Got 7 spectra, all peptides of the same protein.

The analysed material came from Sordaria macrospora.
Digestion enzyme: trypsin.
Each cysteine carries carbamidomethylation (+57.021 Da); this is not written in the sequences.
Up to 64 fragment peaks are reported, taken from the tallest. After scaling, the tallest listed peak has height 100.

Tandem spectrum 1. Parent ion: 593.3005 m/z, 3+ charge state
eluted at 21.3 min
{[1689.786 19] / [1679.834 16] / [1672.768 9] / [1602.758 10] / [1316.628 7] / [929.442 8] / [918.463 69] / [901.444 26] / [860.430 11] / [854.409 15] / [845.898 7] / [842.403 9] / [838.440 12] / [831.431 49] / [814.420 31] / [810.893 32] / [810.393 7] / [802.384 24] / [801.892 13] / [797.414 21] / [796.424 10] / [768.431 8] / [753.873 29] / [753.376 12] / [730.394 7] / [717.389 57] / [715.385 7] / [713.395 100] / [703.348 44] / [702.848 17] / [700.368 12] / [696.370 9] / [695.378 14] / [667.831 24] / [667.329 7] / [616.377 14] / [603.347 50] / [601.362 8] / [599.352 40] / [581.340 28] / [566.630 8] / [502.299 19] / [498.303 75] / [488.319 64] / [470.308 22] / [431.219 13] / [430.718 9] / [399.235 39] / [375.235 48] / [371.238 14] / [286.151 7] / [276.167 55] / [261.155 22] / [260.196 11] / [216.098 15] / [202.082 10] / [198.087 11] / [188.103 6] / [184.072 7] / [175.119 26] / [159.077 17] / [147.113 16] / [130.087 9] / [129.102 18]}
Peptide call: REIVTNM[+15.9949]SNNDLVTR
Est. probability: 99%
Close rivals: none
Assignments:
| m/z | ion |
|---|---|
| 713.395 | b6 |
| 498.303 | b4 |
| 918.463 | y8 |
| 488.319 | y4 |
| 717.389 | y6 |
| 276.167 | y2 |
| 603.347 | y5 |
| 831.431 | y7 |
| 375.235 | y3 |
| 599.352 | b5 |
| 399.235 | b3 |
| 581.340 | b5-18 |
| 175.119 | y1 |
| 901.444 | y8-17 |
| 802.384 | b14(2+) |
| 470.308 | y4-18 |
| 216.098 | internal TN |
| 371.238 | a3 |
| 695.378 | b6-18 |
| 700.368 | y6-17 |
| 860.430 | b7 |
| 198.087 | internal TN-18 |
| 202.082 | internal SN |
| 430.718 | b7(2+) |
| 696.370 | b6-17 |
| 184.072 | internal SN-18 |
| 286.151 | b2 |
| 188.103 | internal TN-28 |

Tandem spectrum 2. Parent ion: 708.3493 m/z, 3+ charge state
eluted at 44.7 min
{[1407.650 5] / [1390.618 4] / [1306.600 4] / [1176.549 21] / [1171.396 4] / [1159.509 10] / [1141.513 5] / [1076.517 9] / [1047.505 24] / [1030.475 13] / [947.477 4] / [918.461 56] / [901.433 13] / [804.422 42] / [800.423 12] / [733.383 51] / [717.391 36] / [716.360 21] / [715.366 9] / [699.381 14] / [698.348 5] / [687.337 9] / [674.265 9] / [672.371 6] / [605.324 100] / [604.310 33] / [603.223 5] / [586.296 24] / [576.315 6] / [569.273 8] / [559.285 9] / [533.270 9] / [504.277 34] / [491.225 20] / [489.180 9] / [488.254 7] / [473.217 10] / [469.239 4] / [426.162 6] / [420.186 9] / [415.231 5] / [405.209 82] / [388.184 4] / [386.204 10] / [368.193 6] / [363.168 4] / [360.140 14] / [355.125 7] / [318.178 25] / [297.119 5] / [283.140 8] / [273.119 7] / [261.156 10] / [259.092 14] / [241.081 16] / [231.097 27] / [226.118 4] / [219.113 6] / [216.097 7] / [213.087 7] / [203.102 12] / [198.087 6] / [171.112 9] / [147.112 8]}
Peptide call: IGSQFAITEEENAQTVSGNK
Est. probability: 99%
Close rivals: none
Assignments:
| m/z | ion |
|---|---|
| 605.324 | y6 |
| 405.209 | y4 |
| 918.461 | y9 |
| 733.383 | y7 |
| 804.422 | y8 |
| 717.391 | b7 |
| 504.277 | y5 |
| 604.310 | b6 |
| 231.097 | internal TE |
| 318.178 | y3 |
| 586.296 | b6-18 |
| 1047.505 | y10 |
| 716.360 | y7-17 |
| 1176.549 | y11 |
| 241.081 | internal EE-18 |
| 699.381 | b7-18 |
| 259.092 | internal EE |
| 360.140 | internal TEE |
| 1030.475 | y10-17 |
| 901.433 | y9-17 |
| 203.102 | internal TE-28 |
| 800.423 | b8-18 |
| 261.156 | y2 |
| 1159.509 | y11-17 |
| 386.204 | b4 |
| 489.180 | internal TEEE |
| 420.186 | internal GSQF |
| 1076.517 | b10 |
| 533.270 | b5 |
| 171.112 | b2 |
| 715.366 | y7-18 |
| 147.112 | y1 |
| 273.119 | internal GSQ |
| 216.097 | internal SQ |
| 213.087 | internal TE-18 |
| 198.087 | internal SQ-18 |
| 576.315 | a6 |
| 368.193 | b4-18 |
| 219.113 | internal FA |
| 388.184 | y4-17 |
| 363.168 | internal SQF |
| 947.477 | b9 |

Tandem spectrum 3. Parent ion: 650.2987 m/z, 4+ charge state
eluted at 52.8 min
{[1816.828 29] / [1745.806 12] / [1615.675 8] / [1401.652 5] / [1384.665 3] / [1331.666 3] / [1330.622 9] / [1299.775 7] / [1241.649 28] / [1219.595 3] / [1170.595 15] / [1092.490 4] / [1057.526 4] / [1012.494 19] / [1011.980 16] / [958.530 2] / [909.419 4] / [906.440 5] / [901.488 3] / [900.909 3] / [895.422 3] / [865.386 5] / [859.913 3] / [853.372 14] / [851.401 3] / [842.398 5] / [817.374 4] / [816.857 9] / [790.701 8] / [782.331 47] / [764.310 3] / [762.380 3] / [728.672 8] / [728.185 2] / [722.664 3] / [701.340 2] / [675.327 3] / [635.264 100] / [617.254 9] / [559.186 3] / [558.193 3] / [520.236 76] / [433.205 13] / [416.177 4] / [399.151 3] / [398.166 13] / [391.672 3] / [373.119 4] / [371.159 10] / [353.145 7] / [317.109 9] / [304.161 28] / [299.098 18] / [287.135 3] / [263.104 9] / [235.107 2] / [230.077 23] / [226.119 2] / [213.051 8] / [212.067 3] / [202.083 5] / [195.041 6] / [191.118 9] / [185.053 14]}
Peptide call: DNSVCPDKCFRPVGLAFDSEER
Est. probability: 99%
Close rivals: none
Assignments:
| m/z | ion |
|---|---|
| 635.264 | y5 |
| 520.236 | y4 |
| 782.331 | y6 |
| 1816.828 | b16 |
| 304.161 | y2 |
| 230.077 | b2 |
| 299.098 | b3-18 |
| 1011.980 | y17(2+) |
| 853.372 | y7 |
| 398.166 | b4-18 |
| 433.205 | y3 |
| 1745.806 | b15 |
| 317.109 | b3 |
| 617.254 | y5-18 |
| 263.104 | internal FD |
| 816.857 | b14(2+) |
| 213.051 | b2-17 |
| 202.083 | a2 |
| 373.119 | internal CPD |
| 416.177 | b4 |
| 391.672 | y6(2+) |
| 212.067 | b2-18 |
| 1219.595 | y11 |
| 399.151 | b4-17 |
| 559.186 | b5-17 |
| 287.135 | y2-17 |
| 722.664 | b19(3+) |
| 558.193 | b5-18 |
| 235.107 | internal FD-28 |

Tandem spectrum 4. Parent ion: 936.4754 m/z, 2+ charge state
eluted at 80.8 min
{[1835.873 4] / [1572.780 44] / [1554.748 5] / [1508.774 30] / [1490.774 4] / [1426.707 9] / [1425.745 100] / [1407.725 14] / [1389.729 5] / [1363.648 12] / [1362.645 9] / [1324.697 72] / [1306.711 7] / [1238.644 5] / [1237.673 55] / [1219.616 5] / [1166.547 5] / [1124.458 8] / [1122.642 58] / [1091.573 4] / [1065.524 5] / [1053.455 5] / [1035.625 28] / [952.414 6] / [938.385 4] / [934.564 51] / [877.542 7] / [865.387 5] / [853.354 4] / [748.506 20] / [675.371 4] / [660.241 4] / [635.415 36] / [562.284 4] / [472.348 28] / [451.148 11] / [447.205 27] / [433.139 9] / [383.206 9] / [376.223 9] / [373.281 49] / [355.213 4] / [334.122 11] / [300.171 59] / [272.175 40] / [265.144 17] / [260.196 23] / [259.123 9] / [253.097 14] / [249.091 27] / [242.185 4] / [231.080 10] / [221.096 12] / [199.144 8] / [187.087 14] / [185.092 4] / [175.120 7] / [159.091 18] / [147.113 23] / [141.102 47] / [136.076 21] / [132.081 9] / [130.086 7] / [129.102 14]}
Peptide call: LWM[+15.9949]TSDSTGEIYVLLK
Est. probability: 99%
Close rivals: none
Assignments:
| m/z | ion |
|---|---|
| 1425.745 | y13 |
| 1324.697 | y12 |
| 300.171 | b2 |
| 1122.642 | y10 |
| 1237.673 | y11 |
| 934.564 | y8 |
| 373.281 | y3 |
| 1572.780 | y14 |
| 272.175 | a2 |
| 635.415 | y5 |
| 472.348 | y4 |
| 447.205 | b3 |
| 249.091 | internal M[+15.9949]T |
| 260.196 | y2 |
| 147.113 | y1 |
| 136.076 | imm Y |
| 748.506 | y6 |
| 159.091 | imm W |
| 129.102 | y1-18 |
| 1407.725 | y13-18 |
| 221.096 | internal M[+15.9949]T-28 |
| 451.148 | internal M[+15.9949]TSD |
| 334.122 | internal WM[+15.9949] |
| 231.080 | internal M[+15.9949]T-18 |
| 383.206 | b3-64 |
| 376.223 | internal IYV |
| 1124.458 | b10 |
| 130.086 | y1-17 |
| 877.542 | y7 |
| 242.185 | y2-18 |
| 938.385 | b8 |

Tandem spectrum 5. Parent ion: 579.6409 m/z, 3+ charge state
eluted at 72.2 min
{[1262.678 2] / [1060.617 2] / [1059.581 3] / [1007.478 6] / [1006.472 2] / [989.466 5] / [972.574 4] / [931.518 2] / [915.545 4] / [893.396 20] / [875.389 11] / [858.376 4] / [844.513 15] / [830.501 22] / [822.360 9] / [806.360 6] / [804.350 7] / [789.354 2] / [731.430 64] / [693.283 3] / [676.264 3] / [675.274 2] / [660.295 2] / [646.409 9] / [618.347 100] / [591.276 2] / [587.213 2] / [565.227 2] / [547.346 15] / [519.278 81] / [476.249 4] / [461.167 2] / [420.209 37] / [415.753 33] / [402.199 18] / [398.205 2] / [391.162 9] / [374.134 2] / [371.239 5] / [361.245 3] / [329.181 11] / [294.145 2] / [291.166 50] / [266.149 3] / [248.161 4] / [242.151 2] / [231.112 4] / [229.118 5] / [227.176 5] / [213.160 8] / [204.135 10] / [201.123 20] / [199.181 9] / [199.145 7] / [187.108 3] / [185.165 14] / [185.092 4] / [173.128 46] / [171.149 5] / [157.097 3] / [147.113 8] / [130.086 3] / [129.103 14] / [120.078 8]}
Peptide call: SLQFDSSGALLVVESGK
Est. probability: 99%
Close rivals: none
Assignments:
| m/z | ion |
|---|---|
| 618.347 | y6 |
| 519.278 | y5 |
| 731.430 | y7 |
| 291.166 | y3 |
| 173.128 | a2 |
| 420.209 | y4 |
| 201.123 | b2 |
| 893.396 | b9 |
| 402.199 | y4-18 |
| 844.513 | y8 |
| 185.165 | internal LV-28 |
| 129.103 | y1-18 |
| 329.181 | b3 |
| 875.389 | b9-18 |
| 204.135 | y2 |
| 199.181 | internal LL-28 |
| 391.162 | internal QFD |
| 822.360 | b8 |
| 120.078 | imm F |
| 213.160 | internal LV |
| 147.113 | y1 |
| 804.350 | b8-18 |
| 199.145 | internal VV |
| 171.149 | internal VV-28 |
| 989.466 | b10-17 |
| 227.176 | internal LL |
| 229.118 | internal VE |
| 972.574 | y10 |
| 476.249 | b4 |
| 915.545 | y9 |
| 130.086 | y1-17 |
| 187.108 | y2-17 |
| 242.151 | internal LQ |
| 1006.472 | b10 |
| 591.276 | b5 |
| 660.295 | b6-18 |

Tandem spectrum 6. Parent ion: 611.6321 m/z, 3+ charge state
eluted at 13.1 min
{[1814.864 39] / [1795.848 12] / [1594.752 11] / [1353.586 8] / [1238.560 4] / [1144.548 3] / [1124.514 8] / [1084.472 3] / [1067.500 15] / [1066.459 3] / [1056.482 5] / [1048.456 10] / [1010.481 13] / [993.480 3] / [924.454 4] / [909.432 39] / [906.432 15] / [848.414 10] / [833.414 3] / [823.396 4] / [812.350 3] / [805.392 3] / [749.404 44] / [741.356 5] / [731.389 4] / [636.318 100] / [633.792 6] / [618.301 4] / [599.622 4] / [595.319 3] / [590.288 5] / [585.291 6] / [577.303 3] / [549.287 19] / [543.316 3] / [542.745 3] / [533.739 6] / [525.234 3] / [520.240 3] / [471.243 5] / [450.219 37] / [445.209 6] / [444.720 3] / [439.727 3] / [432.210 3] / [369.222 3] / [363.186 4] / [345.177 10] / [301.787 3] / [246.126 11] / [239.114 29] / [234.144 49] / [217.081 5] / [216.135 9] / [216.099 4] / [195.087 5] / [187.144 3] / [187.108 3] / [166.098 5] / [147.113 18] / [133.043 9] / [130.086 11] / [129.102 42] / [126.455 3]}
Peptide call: HTLKDNGGTCISVSESK
Est. probability: 99%
Close rivals: none
Assignments:
| m/z | ion |
|---|---|
| 636.318 | y6 |
| 234.144 | y2 |
| 749.404 | y7 |
| 129.102 | y1-18 |
| 909.432 | y8 |
| 450.219 | y4 |
| 239.114 | b2 |
| 549.287 | y5 |
| 147.113 | y1 |
| 1067.500 | y10 |
| 906.432 | b9-18 |
| 1010.481 | y9 |
| 130.086 | y1-17 |
| 848.414 | y16(2+) |
| 345.177 | y3-18 |
| 216.135 | y2-18 |
| 133.043 | imm C(cam) |
| 1124.514 | y11 |
| 1353.586 | y13 |
| 533.739 | b10-18(2+) |
| 633.792 | b12-18(2+) |
| 217.081 | internal SE |
| 741.356 | y14(2+) |
| 1056.482 | a10 |
| 590.288 | b11-18(2+) |
| 924.454 | b9 |
| 216.099 | internal GGT |
| 618.301 | y6-18 |
| 731.389 | y7-18 |
| 1238.560 | y12 |
| 823.396 | b8 |
| 363.186 | y3 |
| 805.392 | b8-18 |
| 187.108 | internal SV |
| 1084.472 | b10 |
| 577.303 | b5-18 |
| 432.210 | y4-18 |
| 1066.459 | b10-18 |
| 595.319 | b5 |
| 542.745 | b10(2+) |

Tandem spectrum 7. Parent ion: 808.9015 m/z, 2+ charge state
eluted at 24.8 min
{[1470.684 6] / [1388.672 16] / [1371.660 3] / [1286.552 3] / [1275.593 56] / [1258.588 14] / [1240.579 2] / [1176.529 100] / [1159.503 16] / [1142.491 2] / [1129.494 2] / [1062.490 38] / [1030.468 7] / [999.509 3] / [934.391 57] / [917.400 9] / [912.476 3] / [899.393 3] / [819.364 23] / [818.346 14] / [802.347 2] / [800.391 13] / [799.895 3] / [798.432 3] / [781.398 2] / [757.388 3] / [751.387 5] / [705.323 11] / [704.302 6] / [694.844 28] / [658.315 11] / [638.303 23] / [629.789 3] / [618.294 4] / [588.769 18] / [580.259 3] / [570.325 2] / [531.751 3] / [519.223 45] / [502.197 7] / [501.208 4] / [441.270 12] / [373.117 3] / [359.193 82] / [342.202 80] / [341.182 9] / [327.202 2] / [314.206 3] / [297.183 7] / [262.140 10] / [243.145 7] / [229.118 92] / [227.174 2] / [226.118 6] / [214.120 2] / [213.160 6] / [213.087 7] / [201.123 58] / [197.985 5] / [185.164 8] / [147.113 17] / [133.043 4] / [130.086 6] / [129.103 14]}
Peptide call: DIIVNKDNSVCPDK
Est. probability: 99%
Close rivals: none
Assignments:
| m/z | ion |
|---|---|
| 1176.529 | y10 |
| 229.118 | b2 |
| 359.193 | y3 |
| 342.202 | b3 |
| 201.123 | a2 |
| 934.391 | y8 |
| 1275.593 | y11 |
| 519.223 | y4 |
| 1062.490 | y9 |
| 694.844 | y12(2+) |
| 819.364 | y7 |
| 638.303 | y11(2+) |
| 588.769 | y10(2+) |
| 147.113 | y1 |
| 1159.503 | y10-17 |
| 1388.672 | y12 |
| 129.103 | y1-18 |
| 800.391 | precursor-17(2+) |
| 441.270 | b4 |
| 705.323 | y6 |
| 262.140 | y2 |
| 341.182 | y3-18 |
| 185.164 | internal IV-28 |
| 502.197 | y4-17 |
| 213.087 | internal PD |
| 243.145 | internal NK |
| 1470.684 | b13 |
| 130.086 | y1-17 |
| 213.160 | internal IV |
| 751.387 | y13(2+) |
| 618.294 | y5 |
| 133.043 | imm C(cam) |
| 501.208 | y4-18 |
| 798.432 | b7 |
| 531.751 | y9(2+) |
| 799.895 | precursor-18(2+) |
| 373.117 | internal CPD |
| 629.789 | y11-17(2+) |
| 1371.660 | y12-17 |
| 580.259 | y10-17(2+) |
| 314.206 | a3 |
| 912.476 | b8 |
| 999.509 | b9 |
| 227.174 | internal II |
| 327.202 | internal IVN |
| 214.120 | internal VN |

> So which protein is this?
Pyrroloquinoline quinone-dependent pyranose dehydrogenase beta-propeller domain-containing protein (SMACR_09305, A0A8S8ZWW0).

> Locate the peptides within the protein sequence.
SLQFDSSGALLVVESGK (55-71), HTLKDNGGTCISVSESK (76-92), REIVTNMSNNDLVTR (137-151), IGSQFAITEEENAQTVSGNK (295-314), DIIVNKDNSVCPDK (393-406), DNSVCPDKCFRPVGLAFDSEER (399-420), LWMTSDSTGEIYVLLK (421-436).

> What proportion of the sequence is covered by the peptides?
113 of 492 residues, which is 23%.